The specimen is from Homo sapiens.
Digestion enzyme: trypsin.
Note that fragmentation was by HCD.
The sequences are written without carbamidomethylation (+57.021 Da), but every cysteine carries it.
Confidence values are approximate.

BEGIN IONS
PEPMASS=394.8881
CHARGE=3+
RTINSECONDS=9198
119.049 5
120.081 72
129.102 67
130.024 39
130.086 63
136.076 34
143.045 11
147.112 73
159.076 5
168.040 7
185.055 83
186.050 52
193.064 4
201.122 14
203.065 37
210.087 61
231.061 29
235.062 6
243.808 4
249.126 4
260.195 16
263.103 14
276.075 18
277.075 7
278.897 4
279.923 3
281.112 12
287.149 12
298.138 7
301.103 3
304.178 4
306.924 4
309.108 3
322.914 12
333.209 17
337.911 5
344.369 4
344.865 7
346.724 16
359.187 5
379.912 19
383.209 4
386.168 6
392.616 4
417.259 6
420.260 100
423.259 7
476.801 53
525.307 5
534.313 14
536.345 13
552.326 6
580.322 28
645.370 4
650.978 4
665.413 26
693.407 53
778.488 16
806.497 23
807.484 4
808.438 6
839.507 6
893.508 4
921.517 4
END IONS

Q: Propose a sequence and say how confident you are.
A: DDIFRIYIK
Posterior probability: 99%

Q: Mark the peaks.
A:
| m/z | ion |
|---|---|
| 120.08 | immonium F |
| 129.10 | y1-18 |
| 130.09 | y1-17 |
| 136.08 | immonium Y |
| 147.11 | y1 |
| 203.07 | a2 |
| 231.06 | b2 |
| 260.20 | y2 |
| 304.18 | int FR |
| 346.72 | y5(2+) |
| 417.26 | int IFR |
| 420.26 | y6(2+) |
| 423.26 | y3 |
| 476.80 | y7(2+) |
| 525.31 | y8-18(2+) |
| 534.31 | y8(2+) |
| 536.35 | y4 |
| 580.32 | int FRIY |
| 839.51 | y6 |

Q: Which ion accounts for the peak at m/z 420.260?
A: m/z 420.260 is due to y6(2+), that is, the last 6 residues (FRIYIK), charge 2+.

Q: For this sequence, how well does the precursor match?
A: Error in ppm: -1.7 (calculated m/z 394.8888).

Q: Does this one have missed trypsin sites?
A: Uncut after R5; total 1.

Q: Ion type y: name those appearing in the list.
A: y1, y2, y3, y4, y5, y6, y7 and y8.